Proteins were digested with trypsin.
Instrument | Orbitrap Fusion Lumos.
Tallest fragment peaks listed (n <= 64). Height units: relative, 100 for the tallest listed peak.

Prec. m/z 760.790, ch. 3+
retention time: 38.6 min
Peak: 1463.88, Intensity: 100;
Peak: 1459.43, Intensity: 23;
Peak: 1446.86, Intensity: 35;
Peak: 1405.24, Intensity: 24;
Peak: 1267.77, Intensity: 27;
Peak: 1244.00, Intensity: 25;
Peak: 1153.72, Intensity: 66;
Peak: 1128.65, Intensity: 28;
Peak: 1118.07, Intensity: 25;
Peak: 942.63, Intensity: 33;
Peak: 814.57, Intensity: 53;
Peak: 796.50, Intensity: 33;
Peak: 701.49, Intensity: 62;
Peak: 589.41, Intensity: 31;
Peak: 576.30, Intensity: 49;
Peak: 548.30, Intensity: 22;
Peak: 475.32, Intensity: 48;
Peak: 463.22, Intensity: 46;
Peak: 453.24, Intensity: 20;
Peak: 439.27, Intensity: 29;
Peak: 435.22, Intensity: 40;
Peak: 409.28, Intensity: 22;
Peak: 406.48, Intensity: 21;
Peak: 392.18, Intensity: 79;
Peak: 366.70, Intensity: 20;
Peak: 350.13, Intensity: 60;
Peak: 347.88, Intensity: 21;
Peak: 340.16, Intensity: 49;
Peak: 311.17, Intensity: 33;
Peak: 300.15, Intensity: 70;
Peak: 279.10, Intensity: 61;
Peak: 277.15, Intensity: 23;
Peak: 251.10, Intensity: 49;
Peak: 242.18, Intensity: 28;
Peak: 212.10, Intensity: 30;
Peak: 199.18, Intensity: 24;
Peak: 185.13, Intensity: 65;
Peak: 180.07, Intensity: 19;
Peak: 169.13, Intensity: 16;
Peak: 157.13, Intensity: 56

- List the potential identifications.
  IADYLIKPVNPNQILLSLKK
Estimated confidence: high, 99%

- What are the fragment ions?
  a2 = 157.13; b2 = 185.13; NP internal = 212.10; IK internal = 242.18; DY-28 internal = 251.10; YL internal = 277.15; DY internal = 279.10; b3 = 300.15; PVN internal = 311.17; PNQ internal = 340.16; ADY internal = 350.13; DYL internal = 392.18; a4 = 435.22; KPVN internal = 439.27; PNQI internal = 453.24; b4 = 463.22; y4 = 475.32; b5 = 576.30; y6 = 701.49; y14^2+ = 796.50; y7 = 814.57; y8 = 942.63; y10 = 1153.72; y11 = 1267.77; y13-17 = 1446.86; y13 = 1463.88